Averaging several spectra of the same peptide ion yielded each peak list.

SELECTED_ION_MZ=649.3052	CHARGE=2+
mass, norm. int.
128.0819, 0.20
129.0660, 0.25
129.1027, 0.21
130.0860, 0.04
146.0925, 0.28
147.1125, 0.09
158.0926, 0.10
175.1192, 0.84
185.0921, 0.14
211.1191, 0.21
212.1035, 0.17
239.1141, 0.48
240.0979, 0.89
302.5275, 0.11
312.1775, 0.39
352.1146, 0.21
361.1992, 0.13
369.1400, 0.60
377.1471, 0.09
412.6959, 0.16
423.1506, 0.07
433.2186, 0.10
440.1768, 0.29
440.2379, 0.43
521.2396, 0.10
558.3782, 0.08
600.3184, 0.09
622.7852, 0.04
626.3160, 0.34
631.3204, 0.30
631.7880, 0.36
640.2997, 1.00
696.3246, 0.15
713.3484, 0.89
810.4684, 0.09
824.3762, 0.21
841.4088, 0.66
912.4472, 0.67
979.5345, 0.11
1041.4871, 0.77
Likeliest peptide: QQEAQSWQHR (very high, 99%)
Share of listed intensity explained: 73%
Stretches of unproven order: none
What each peak is:
| m/z | ion |
|---|---|
| 175.1192 | y1+ |
| 312.1775 | y2+ |
| 440.2379 | y3+ |
| 626.3160 | y4+ |
| 713.3484 | y5+ |
| 841.4088 | y6+ |
| 912.4472 | y7+ |
| 1041.4871 | y8+ |
| 521.2396 | y8++ |
| 158.0926 | y1-NH3+ |
| 696.3246 | y5-NH3+ |
| 824.3762 | y6-NH3+ |
| 412.6959 | y6-NH3++ |
| 239.1141 | b2-H2O+ |
| 240.0979 | b2-NH3+ |
| 369.1400 | b3-NH3+ |
| 440.1768 | b4-NH3+ |
| 640.2997 | prec-H2O++ |

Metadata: The sample originates from Escherichia coli. The fragmentation method was HCD.